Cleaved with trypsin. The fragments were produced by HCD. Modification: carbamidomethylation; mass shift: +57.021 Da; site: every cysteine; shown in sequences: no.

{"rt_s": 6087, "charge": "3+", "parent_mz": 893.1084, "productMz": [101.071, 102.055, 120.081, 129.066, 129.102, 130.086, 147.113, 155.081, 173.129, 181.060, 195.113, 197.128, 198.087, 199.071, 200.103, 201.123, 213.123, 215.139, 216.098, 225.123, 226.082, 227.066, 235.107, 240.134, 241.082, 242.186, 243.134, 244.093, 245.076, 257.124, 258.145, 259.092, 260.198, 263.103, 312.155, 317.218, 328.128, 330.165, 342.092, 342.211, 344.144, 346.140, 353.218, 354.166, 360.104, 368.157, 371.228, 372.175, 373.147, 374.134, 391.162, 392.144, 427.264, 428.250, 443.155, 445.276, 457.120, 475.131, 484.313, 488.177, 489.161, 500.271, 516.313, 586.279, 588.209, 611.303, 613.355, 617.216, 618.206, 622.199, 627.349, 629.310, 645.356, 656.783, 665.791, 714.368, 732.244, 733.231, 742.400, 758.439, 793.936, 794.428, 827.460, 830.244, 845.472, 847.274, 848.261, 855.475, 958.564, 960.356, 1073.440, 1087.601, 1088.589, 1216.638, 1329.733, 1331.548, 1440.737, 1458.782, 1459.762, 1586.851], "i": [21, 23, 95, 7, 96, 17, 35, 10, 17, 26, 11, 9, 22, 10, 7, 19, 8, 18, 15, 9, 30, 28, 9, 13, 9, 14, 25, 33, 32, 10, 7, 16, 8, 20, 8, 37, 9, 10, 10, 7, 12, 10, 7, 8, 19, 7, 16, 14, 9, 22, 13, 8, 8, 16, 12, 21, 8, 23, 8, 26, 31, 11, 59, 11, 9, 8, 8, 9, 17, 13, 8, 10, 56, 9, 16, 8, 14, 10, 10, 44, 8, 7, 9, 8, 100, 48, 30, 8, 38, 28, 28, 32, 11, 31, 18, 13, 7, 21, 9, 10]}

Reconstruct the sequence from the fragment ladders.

With m/z 893.1084 and charge 3+, the precursor has a neutral mass of 2676.303 Da.

y fragments, read from the C-terminus, starting with one water and one proton (19.018):
y1 147.113: +128.095 = K
y2 260.198: +113.085 = L/I
y3 317.218: +57.020 = G
y4 445.276: +128.058 = Q
y5 516.313: +71.037 = A
y6 645.356: +129.043 = E
y7 758.439: +113.083 = L/I
y8 845.472: +87.033 = S
y9 958.564: +113.092 = L/I
y10 1087.601: +129.037 = E
y11 1216.638: +129.037 = E
y12 1329.733: +113.095 = L/I
y13 1458.782: +129.049 = E
Taking the last y ion from MH+ leaves 1218.53 = unidentified residues

b-ion ladder, read starting at the N-terminus, from a single proton (1.007):
b2 244.093: +243.086 = a gap (could be D + Q, or E + N, or G + W, in either order)
b3 391.162: +147.069 = F

Joining the ladders at b 391.162 and y 1458.782: 828.37 = unidentified residues

Putting the steps together: {243.086}F{828.37}ELEELSLEAQGLK. This is not a full sequence. Mass does not tell L from I, so L stands for either.

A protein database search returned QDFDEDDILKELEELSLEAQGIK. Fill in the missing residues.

QD weighs 243.086, for the gap of 243.086.
DEDDILK weighs 828.387, for the gap of 828.37.
Total: 2676.302 Da calculated, 2676.303 Da from the precursor.

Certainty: very high, 99%
Assigned peaks: y8 (845.472); y1-H2O (129.102); imm F (120.081); y5 (516.313); y6 (645.356); b7-H2O (847.274); y7 (758.439); y9 (958.564); y3 (317.218); y1 (147.113); b2 (244.093); int DE (245.076); y10 (1087.601); b4-NH3 (489.161); y11 (1216.638); b2-H2O (226.082); b7-NH3 (848.261); b2-NH3 (227.066); b9-H2O (1073.440); b8-H2O (960.356); b4-H2O (488.177); int EL (243.134); imm E (102.055); int DEDD (475.131); b3-NH3 (374.134); y4 (445.276); a1 (101.071); y13 (1458.782); int DF (263.103); int DED (360.104); int LS (201.123); y12 (1329.733); int EL-CO (215.139); int LS-CO (173.129); y1-NH3 (130.086); b5-NH3 (618.206); int EE (259.092); b11-H2O++ (665.791); int LKE (371.228); y4-NH3 (428.250); a2 (216.098); b6-H2O (732.244); y2-H2O (242.186); int ELE (372.175); int KE-H2O (240.134); b11-NH3 (1331.548); b3 (391.162); int DDI (344.144); int KELE (500.271); int ELS (330.165); y14 (1586.851); b6-NH3 (733.231); int DED-H2O (342.092); int AQG (257.124); int DF-CO (235.107); b5-H2O (617.216); b3-H2O (373.147); y8-H2O (827.460); int EL-H2O (225.123); int EE-H2O (241.082); int ILKE (484.313); int ELE-H2O (354.166); int ELS-H2O (312.155); y4-H2O (427.264); y14++ (793.936); y2 (260.198); int FDE (392.144); y6-H2O (627.349); int AQ (200.103); int LKE-H2O (353.218); int KE (258.145)